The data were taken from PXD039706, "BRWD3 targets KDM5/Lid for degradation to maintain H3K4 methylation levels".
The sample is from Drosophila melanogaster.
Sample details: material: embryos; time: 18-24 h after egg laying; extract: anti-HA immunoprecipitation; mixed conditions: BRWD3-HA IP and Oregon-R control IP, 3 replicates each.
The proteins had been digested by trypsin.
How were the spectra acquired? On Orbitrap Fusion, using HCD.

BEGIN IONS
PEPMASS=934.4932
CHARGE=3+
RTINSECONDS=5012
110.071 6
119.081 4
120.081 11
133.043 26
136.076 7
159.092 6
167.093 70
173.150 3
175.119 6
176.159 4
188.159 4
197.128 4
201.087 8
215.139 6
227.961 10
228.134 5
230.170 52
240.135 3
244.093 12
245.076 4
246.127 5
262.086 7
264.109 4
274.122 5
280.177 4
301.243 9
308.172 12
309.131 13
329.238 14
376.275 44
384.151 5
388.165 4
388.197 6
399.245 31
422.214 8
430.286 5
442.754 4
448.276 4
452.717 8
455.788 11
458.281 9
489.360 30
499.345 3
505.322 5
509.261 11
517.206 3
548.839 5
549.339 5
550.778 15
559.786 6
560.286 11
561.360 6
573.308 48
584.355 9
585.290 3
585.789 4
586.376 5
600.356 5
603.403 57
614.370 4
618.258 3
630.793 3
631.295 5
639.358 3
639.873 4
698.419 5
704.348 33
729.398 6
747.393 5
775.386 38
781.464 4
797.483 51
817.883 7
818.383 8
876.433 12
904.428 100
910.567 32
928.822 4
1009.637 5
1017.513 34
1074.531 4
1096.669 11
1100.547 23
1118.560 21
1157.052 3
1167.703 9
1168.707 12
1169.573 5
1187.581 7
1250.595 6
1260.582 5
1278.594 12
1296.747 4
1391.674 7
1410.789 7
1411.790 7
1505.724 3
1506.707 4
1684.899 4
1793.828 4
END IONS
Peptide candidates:
1. [TMT6plex]-VEDMAELTC[Carbamidomethyl]LNEASVLH[Carbamidomethyl]NIK[TMT6plex] | high, 90%
Elemental formula: C114[13C]8H203N29[15N]2O39S2
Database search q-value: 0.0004
Order not fixed by the main ion series: none
Peak labels: 376.275 y1, 489.360 y2, 603.403 y3, 797.483 y4, 399.245 y4^2+, 910.567 y5, 455.788 y5^2+, 1009.637 y6, 505.322 y6^2+, 1096.669 y7, 548.839 y7^2+, 1167.703 y8, 584.355 y8^2+, 1296.747 y9, 1410.789 y10, 329.238 b1, 458.281 b2, 573.308 b3, 704.348 b4, 775.386 b5, 904.428 b6, 1017.513 b7, 1118.560 b8, 1278.594 b9, 1391.674 b10, 1505.724 b11, 1157.052 b18^2+, 586.376 y3-17, 639.873 y9-18^2+, 1100.547 b8-18, 1260.582 b9-18, 301.243 a1, 430.286 a2, 747.393 a5, 876.433 a6, 1250.595 a9, 928.822 p-17^3+, 197.128 internal LT-18, 201.087 internal AE, 215.139 internal LT, 228.134 internal LN, 244.093 internal NE, 245.076 internal ED, 246.127 internal C[Carbamidomethyl]L-28, 262.086 internal TC[Carbamidomethyl], 274.122 internal C[Carbamidomethyl]L, 280.177 internal LH[Carbamidomethyl]-28, 308.172 internal LH[Carbamidomethyl], 309.131 internal H[Carbamidomethyl]N, 388.165 internal C[Carbamidomethyl]LN, 422.214 internal LH[Carbamidomethyl]N, 517.206 internal C[Carbamidomethyl]LNE, 110.071 imm(H), 133.043 imm(C(cam)), 230.170 intact tag, 549.339 y7^2+ M+1, 1168.707 y8 M+1, 1411.790 y10 M+1